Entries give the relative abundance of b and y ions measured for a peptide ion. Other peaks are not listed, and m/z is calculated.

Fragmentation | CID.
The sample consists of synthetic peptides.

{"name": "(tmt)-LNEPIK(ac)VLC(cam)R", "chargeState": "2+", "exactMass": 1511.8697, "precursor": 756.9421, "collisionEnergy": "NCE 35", "MZ": [335.150, 343.254, 359.207, 448.234, 457.297, 464.276, 483.795, 533.329, 547.302, 585.819, 586.340, 683.393, 717.408, 796.477, 830.492, 927.544, 966.582, 1056.587, 1065.651, 1170.630, 1178.735, 1338.765], "abundance": [4, 33, 1, 10, 33, 1, 22, 5, 12, 2, 100, 5, 13, 18, 3, 73, 25, 9, 21, 26, 10, 6], "assignment": ["y2", "b1", "y5++", "y3", "b2", "y7++", "b6++", "b7++", "y4", "y9++", "b3", "b4", "y5", "b5", "y6", "y7", "b6", "y8", "b7", "y9", "b8", "b9"]}

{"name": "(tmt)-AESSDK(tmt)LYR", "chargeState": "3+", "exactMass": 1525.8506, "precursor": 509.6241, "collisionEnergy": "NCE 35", "MZ": [175.119, 301.207, 338.182, 404.766, 430.250, 451.266, 462.279, 517.282, 538.803, 549.311, 595.345, 604.314, 613.833, 676.877, 719.341, 808.524], "abundance": [14, 2, 2, 100, 12, 4, 3, 2, 21, 17, 53, 4, 5, 61, 38, 1], "assignment": ["y1", "b1", "y2", "y4++", "b2", "y3", "y5++", "b3", "b6++", "y7++", "b7++", "b4", "y8++", "b8++", "b5", "y4"]}

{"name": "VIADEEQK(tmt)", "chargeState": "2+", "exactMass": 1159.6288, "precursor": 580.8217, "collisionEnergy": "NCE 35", "MZ": [213.160, 284.197, 376.276, 381.713, 399.224, 439.227, 474.745, 504.334, 528.266, 531.287, 633.377, 657.309, 762.419, 785.368, 877.446, 948.484], "abundance": [25, 15, 100, 7, 20, 5, 82, 95, 36, 15, 65, 33, 31, 40, 51, 87], "assignment": ["b2", "b3", "y1", "y4++", "b4", "y5++", "y6++", "y2", "b5", "y7++", "y3", "b6", "y4", "b7", "y5", "y6"]}

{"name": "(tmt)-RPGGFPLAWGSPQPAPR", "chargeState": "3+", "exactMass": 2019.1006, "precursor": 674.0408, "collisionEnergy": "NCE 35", "MZ": [272.172, 284.664, 299.187, 333.190, 343.209, 372.721, 376.706, 386.271, 405.217, 421.248, 440.262, 477.790, 483.324, 498.257, 513.308, 540.346, 568.320, 590.317, 597.367, 606.348, 634.859, 638.844, 665.373, 678.375, 712.378, 726.901, 740.888, 744.435, 752.405, 769.399, 790.930, 809.426, 817.926, 839.457, 841.488, 874.975, 923.502, 954.572, 995.506, 1025.609, 1066.543, 1179.627, 1211.689, 1268.710, 1276.680, 1355.742], "abundance": [5, 1, 3, 5, 5, 9, 12, 7, 1, 33, 42, 62, 2, 3, 87, 5, 6, 3, 9, 39, 66, 8, 59, 5, 3, 4, 3, 17, 29, 2, 46, 100, 4, 9, 5, 24, 7, 13, 42, 34, 23, 4, 4, 3, 5, 5], "assignment": ["y2", "y5++", "b4++", "y6++", "y3", "b5++", "y7++", "b1", "y8++", "b6++", "y4", "b7++", "b2", "y9++", "b8++", "b3", "y5", "y11++", "b4", "b9++", "b10++", "y12++", "y6", "b11++", "y13++", "b12++", "y14++", "b5", "y7", "y15++", "b13++", "y8", "y16++", "b14++", "b6", "b15++", "b16++", "b7", "y9", "b8", "y10", "y11", "b9", "b10", "y12", "b11"]}

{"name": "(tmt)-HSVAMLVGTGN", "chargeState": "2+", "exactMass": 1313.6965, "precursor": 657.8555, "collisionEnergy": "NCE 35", "MZ": [190.082, 291.130, 348.151, 367.229, 378.207, 434.749, 447.220, 454.261, 484.283, 512.794, 553.330, 560.304, 563.318, 591.829, 624.367, 691.344, 755.407, 762.381, 861.450, 868.491, 948.482, 967.560, 1024.581, 1125.629], "abundance": [1, 5, 20, 2, 17, 62, 21, 2, 41, 32, 9, 12, 28, 13, 11, 4, 29, 5, 1, 50, 1, 100, 13, 1], "assignment": ["y2", "y3", "y4", "b1", "b5++", "b6++", "y5", "b2", "b7++", "b8++", "b3", "y6", "b9++", "b10++", "b4", "y7", "b5", "y8", "y9", "b6", "y10", "b7", "b8", "b9"]}